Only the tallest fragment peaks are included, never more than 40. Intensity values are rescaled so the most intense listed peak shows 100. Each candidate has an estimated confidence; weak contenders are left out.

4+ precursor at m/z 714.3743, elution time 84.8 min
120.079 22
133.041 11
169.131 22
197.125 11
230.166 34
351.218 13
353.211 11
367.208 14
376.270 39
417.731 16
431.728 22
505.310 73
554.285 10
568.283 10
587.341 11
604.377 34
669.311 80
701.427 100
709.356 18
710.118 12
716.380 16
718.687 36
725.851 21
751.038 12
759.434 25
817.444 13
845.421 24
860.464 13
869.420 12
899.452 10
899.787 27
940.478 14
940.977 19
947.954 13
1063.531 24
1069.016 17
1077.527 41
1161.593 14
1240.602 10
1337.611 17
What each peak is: y1 376.270, y2 505.310, y4 701.427, y4²⁺ 351.218, y11²⁺ 759.434, y13²⁺ 860.464, y14²⁺ 940.478, b4²⁺ 367.208, b5²⁺ 431.728, b7²⁺ 568.283, b9 1337.611, b9²⁺ 669.311, b10²⁺ 725.851, b16²⁺ 1077.527, b16³⁺ 718.687, b17³⁺ 751.038, b3-NH3 587.341, b4-NH3 716.380, b5-NH3 845.421, b14-NH3²⁺ 947.954, b16-NH3²⁺ 1069.016, parent-NH3⁴⁺ 710.118, int(PV-CO) 169.131, int(PV) 197.125, imm F 120.079, imm C(cam) 133.041, whole tag 230.166, y14²⁺ iso1 940.977
Likeliest peptide: (tmt)-ARFEELC(cam)SDLFRGTLEPVEK(tmt)
Posterior probability: 99%
Mods: a TMT 6/10/11-plex tag on the N-terminus, carbamidomethylation on C7 and a TMT 6/10/11-plex tag on K20 | Matched intensity: 79% | Cleavages seen: 10 of 19 | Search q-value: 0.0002 | Observed mass: 2853.468 Da | Order not fixed by the main ion series: A1-E4, S8-D9, F11-E16

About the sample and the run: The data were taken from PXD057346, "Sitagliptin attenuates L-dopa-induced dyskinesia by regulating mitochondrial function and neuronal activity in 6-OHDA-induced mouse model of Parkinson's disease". Origin (species): Mus musculus. Sample details: run type: fraction series; material: striatum; mixed conditions: vehicle + L-dopa and sitagliptin + L-dopa; fraction: fraction 07. Proteins were cut into peptides with trypsin. Fragment spectra were generated by HCD and measured on Orbitrap Exploris 240.